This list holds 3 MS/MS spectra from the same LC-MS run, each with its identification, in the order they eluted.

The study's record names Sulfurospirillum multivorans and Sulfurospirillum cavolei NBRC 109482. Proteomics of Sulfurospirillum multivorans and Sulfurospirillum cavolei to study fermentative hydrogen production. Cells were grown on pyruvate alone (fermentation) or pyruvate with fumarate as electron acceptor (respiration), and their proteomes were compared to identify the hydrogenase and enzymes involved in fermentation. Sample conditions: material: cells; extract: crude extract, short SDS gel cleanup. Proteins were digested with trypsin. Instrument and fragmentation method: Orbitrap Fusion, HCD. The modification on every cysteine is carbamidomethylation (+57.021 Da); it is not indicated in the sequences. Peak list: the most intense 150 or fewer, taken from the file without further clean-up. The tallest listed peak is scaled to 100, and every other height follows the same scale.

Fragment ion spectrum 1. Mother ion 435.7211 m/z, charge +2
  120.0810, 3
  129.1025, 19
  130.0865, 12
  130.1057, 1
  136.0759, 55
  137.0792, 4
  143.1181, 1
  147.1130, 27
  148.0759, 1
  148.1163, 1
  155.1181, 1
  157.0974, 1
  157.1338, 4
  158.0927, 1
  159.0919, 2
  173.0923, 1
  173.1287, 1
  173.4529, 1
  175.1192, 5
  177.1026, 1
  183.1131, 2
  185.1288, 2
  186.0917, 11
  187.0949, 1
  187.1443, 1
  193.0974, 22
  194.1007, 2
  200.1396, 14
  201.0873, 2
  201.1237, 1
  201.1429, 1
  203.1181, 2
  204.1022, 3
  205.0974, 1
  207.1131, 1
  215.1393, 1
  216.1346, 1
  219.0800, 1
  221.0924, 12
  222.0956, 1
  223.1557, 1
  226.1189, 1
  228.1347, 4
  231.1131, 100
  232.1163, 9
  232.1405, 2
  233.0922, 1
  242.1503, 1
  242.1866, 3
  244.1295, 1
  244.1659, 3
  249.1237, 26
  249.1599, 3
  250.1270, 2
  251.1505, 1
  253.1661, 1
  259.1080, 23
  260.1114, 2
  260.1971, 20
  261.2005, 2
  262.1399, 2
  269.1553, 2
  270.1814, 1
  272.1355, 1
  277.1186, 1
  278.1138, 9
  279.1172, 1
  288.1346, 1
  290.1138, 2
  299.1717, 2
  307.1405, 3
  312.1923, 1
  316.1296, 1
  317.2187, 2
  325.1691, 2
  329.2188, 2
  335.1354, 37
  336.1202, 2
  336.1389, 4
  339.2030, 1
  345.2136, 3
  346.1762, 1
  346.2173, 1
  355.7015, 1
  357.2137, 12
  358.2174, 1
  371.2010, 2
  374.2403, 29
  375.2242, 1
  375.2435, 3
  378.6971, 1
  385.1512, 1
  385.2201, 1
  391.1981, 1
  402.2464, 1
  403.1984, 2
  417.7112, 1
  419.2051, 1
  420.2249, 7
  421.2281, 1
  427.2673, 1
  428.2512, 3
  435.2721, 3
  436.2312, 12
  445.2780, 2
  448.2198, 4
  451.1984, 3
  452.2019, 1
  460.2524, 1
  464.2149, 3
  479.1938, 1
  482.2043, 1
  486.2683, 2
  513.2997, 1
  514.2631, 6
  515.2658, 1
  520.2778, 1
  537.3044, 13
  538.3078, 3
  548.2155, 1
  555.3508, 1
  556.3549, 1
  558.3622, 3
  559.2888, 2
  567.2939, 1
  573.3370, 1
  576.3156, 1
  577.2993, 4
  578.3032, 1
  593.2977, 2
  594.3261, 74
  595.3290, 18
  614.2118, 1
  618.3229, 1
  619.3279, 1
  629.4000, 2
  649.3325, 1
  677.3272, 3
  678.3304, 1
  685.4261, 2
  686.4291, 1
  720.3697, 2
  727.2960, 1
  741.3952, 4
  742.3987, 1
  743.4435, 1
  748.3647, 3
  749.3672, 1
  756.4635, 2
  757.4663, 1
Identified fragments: y1 = 147.1130, y2 = 260.1971, y3 = 374.2403, y4 = 537.3044, y4^2 = 269.1553, y5 = 594.3261, y6 = 741.3952, y6^2 = 371.2010, b2 = 277.1186, y1-H2O = 129.1025, y1-NH3 = 130.0865, y2-H2O = 242.1866, y3-NH3 = 357.2137, y4-NH3 = 520.2778, y5-NH3 = 577.2993, b2-H2O = 259.1080, b3-H2O = 316.1296, b4-H2O = 479.1938, a2 = 249.1237, int FG-CO = 177.1026, int GY-CO = 193.0974, int NI-CO = 200.1396, int FG = 205.0974, int GY = 221.0924, int NI = 228.1347, int YN = 278.1138, int GYN = 335.1354, int YNI = 391.1981, int GYNI = 448.2198, int FGYN = 482.2043, F immonium = 120.0810, Y immonium = 136.0759, y1-H2O 13C = 130.1057, Y immonium 13C = 137.0792, y1 13C = 148.1163, int GY-CO 13C = 194.1007, int NI-CO 13C = 201.1429, int GY 13C = 222.0956, a2 13C = 250.1270, b2-H2O 13C = 260.1114, y2 13C = 261.2005, int YN 13C = 279.1172, int GYN 13C = 336.1389, y3-NH3 13C = 358.2174, y3 13C = 375.2435, y4 13C = 538.3078, y5-NH3 13C = 578.3032, y5 13C = 595.3290, y6 13C = 742.3987
Top hit: EFGYNIK
Posterior probability: 0.99
Probably mixed in: LRDEYALQGIK (3+, m/z 435.91): y3 = 317.2187, b3 = 385.2201, y4 = 445.2780, b4 = 514.2631, y5 = 558.3622, y6 = 629.4000, b5 = 677.3272, b6 = 748.3647

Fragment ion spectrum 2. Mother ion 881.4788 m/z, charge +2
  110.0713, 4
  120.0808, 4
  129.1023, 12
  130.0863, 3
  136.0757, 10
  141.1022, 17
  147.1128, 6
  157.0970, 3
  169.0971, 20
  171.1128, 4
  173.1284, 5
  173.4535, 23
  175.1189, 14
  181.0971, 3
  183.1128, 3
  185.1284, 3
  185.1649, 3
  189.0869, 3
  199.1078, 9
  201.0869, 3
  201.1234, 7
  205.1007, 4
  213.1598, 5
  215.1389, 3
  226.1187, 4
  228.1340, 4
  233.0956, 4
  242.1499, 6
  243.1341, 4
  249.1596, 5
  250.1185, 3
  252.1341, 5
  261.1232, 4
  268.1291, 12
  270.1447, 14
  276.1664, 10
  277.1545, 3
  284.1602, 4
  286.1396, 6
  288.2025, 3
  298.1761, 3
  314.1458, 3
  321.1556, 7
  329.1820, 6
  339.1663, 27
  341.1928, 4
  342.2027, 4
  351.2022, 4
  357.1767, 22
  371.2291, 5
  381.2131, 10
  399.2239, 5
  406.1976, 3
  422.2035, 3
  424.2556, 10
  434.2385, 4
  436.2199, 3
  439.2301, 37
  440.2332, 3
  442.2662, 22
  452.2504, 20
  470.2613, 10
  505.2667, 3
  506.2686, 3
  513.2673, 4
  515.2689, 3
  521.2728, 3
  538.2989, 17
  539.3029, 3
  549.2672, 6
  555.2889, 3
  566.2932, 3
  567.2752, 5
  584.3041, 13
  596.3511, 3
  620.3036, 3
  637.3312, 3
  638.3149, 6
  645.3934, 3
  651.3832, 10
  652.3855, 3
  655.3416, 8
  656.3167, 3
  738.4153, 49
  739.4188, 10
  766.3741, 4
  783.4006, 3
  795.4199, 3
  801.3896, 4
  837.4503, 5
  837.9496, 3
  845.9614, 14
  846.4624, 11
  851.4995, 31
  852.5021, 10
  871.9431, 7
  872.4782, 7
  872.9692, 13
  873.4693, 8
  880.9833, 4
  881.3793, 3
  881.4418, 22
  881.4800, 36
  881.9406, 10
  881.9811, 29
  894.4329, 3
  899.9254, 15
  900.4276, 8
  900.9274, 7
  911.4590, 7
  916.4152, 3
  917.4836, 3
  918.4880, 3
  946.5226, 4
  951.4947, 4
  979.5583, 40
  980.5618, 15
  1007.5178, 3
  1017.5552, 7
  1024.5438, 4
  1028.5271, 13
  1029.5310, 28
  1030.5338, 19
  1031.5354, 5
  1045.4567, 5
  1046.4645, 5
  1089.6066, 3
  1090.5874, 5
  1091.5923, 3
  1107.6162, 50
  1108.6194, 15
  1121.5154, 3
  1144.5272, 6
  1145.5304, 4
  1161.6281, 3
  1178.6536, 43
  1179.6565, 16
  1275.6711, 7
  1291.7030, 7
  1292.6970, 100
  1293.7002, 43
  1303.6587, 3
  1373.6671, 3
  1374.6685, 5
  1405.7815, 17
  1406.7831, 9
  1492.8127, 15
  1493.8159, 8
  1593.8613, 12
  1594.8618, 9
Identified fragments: y1 = 175.1189, y2 = 276.1664, y3 = 439.2301, y4 = 538.2989, y5 = 651.3832, y6 = 738.4153, y7 = 851.4995, y8 = 979.5583, y9 = 1107.6162, y10 = 1178.6536, y11 = 1292.6970, y12 = 1405.7815, y13 = 1492.8127, y14 = 1593.8613, y15^2 = 845.9614, b2 = 169.0971, b3 = 270.1447, b4 = 357.1767, b5 = 470.2613, b6 = 584.3041, b7 = 655.3416, b8 = 783.4006, b9 = 911.4590, b10 = 1024.5438, y3-NH3 = 422.2035, y4-NH3 = 521.2728, y9-H2O = 1089.6066, y9-NH3 = 1090.5874, y10-NH3 = 1161.6281, y11-NH3 = 1275.6711, y15-NH3^2 = 837.4503, b3-H2O = 252.1341, b4-H2O = 339.1663, b5-H2O = 452.2504, b6-H2O = 566.2932, b6-NH3 = 567.2752, b7-H2O = 637.3312, b7-NH3 = 638.3149, b8-NH3 = 766.3741, b9-NH3 = 894.4329, b10-NH3 = 1007.5178, a2 = 141.1022, a3 = 242.1499, a4 = 329.1820, a5 = 442.2662, parent-H2O^2 = 872.4782, parent-NH3^2 = 872.9692, parent^2 = 881.4800, int PT-CO = 171.1128, int SI-CO = 173.1284, int PT-H2O = 181.0971, int SI-H2O = 183.1128, int LV-CO = 185.1649, int TS = 189.0869, int PT = 199.1078, int SI = 201.1234, int LV = 213.1598, int IN = 228.1340, int PTS-H2O = 268.1291, int PTS = 286.1396, int NAQ = 314.1458, int PTSI = 399.2239, int PTSIN = 513.2673, Y immonium = 136.0757, y3 13C = 440.2332, y4 13C = 539.3029, y5 13C = 652.3855, y6 13C = 739.4188, y15-NH3^2 13C = 837.9496, y15^2 13C = 846.4624, y7 13C = 852.5021, parent-NH3^2 13C = 873.4693, parent^2 13C = 881.9811, y8 13C = 980.5618, y9-NH3 13C = 1091.5923, y9 13C = 1108.6194, y10 13C = 1179.6565, y11 13C = 1293.7002, y12 13C = 1406.7831, y13 13C = 1493.8159, y14 13C = 1594.8618
Top hit: APTSINAQQISLVYTR
Posterior probability: 0.99

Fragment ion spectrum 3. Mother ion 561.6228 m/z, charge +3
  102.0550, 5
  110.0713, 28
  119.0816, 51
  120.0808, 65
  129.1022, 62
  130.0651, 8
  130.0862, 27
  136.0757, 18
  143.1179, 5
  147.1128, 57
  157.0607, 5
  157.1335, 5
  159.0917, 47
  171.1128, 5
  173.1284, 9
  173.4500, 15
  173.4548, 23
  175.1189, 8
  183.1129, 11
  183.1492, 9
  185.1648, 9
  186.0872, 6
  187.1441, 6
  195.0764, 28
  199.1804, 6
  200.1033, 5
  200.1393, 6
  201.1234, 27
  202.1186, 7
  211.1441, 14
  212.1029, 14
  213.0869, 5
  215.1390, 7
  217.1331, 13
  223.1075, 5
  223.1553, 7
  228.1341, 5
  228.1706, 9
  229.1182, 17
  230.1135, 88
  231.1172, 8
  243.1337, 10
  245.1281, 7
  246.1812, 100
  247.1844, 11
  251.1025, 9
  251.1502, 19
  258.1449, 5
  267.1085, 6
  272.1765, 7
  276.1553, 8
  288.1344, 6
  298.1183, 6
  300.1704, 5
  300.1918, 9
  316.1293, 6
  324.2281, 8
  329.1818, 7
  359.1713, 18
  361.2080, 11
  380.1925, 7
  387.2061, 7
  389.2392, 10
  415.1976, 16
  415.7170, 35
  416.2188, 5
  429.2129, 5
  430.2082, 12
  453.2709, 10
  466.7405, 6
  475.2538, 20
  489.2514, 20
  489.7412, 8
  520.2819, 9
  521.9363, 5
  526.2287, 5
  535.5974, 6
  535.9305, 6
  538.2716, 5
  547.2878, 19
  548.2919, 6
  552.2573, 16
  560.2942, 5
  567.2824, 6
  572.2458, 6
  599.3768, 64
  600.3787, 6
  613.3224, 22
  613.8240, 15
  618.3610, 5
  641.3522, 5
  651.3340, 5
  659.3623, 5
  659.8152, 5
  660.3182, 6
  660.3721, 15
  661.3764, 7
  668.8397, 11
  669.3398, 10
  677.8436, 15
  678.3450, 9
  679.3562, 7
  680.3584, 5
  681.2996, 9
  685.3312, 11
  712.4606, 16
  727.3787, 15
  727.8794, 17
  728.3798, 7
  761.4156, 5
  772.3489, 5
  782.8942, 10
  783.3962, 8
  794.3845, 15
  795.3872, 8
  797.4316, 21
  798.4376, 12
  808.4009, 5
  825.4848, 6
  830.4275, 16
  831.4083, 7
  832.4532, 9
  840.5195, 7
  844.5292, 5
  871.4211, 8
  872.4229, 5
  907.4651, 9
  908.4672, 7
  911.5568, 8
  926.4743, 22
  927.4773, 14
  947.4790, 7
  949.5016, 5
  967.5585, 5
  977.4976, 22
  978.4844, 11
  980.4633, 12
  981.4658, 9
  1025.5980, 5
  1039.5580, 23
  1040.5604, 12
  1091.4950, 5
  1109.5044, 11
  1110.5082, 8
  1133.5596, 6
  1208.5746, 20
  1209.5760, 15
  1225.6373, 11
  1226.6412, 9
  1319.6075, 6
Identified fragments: y1 = 147.1128, y2 = 246.1812, y3 = 361.2080, y4 = 547.2878, y5 = 660.3721, y6 = 797.4316, y7 = 926.4743, y8 = 1039.5580, y8^2 = 520.2819, y9 = 1225.6373, y9^2 = 613.3224, y10^2 = 677.8436, y11^2 = 727.3787, b2 = 230.1135, b3 = 329.1818, y1-H2O = 129.1022, y1-NH3 = 130.0862, y2-H2O = 228.1706, y10-H2O^2 = 668.8397, y12-NH3^2 = 782.8942, b2-H2O = 212.1029, b2-NH3 = 213.0869, a2 = 202.1186, int LEH = 380.1925, int VEW = 415.1976, int EWL = 429.2129, int HLWD = 552.2573, E immonium = 102.0550, H immonium = 110.0713, W immonium = 159.0917, b2 13C = 231.1172, y2 13C = 247.1844, y4 13C = 548.2919, y9^2 13C = 613.8240, y5 13C = 661.3764, y10-H2O^2 13C = 669.3398, y10^2 13C = 678.3450, y11^2 13C = 727.8794, y11^2 13C2 = 728.3798, y12-NH3^2 13C = 783.3962, y6 13C = 798.4376, y7 13C = 927.4773, y8 13C = 1040.5604, y9 13C = 1226.6412
Top hit: TQVEWLEHLWDVK
Posterior probability: 0.99